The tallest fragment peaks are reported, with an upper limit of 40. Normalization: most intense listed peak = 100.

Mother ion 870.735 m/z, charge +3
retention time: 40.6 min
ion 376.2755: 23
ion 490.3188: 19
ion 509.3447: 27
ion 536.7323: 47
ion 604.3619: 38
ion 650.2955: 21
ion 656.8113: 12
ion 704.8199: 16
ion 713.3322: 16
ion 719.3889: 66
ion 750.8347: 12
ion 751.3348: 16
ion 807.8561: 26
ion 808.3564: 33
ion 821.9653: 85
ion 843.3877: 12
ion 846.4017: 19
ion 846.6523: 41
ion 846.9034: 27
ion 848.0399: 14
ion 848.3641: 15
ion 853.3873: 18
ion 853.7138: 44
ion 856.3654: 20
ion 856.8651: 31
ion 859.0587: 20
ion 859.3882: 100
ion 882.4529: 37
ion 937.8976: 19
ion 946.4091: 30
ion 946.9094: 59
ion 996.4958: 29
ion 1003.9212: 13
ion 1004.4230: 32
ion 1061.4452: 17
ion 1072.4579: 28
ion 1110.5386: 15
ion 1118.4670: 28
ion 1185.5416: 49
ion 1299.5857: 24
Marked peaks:
mz,ion
376.2755,y1 +K[TMT6plex]
490.3188,y2 +N
604.3619,y3 +N
719.3889,y4 +D
882.4529,y5 +Y
996.4958,y6 +N
1110.5386,y7 +N
713.3322,y10^2 +NSN
843.3877,b5
1072.4579,b7 +ND
536.7323,b7^2
1185.5416,b8 +I
1299.5857,b9 +N
650.2955,b9^2
750.8347,b11^2 +SN
807.8561,b12^2 +N
946.4091,b14^2 +NY
1003.9212,b15^2 +D
704.8199,y10-17^2
856.3654,b13-17^2
937.8976,b14-17^2
751.3348,b11^2 iso1
808.3564,b12^2 iso1
856.8651,b13-17^2 iso1
946.9094,b14^2 iso1
Possible identities:
1. [TMT6plex]-HEMSENDINSNNNYDNNK[TMT6plex] (99%)
Mods: a TMT 6/10/11-plex tag on the N-terminus and a TMT 6/10/11-plex tag on K18 | Cleavages seen: 11 of 17 | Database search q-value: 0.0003 | Source protein: Alanine--tRNA ligase (PF3D7_1367700, Q8ID31) | Observed mass: 2609.183 Da | Stretches of unproven order: H1-E5, N6-D7, S10-N11

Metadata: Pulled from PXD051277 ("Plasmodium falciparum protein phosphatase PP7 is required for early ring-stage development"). Source species: Plasmodium falciparum 3D7. Digestion: trypsin. Setup: Orbitrap Eclipse, CID.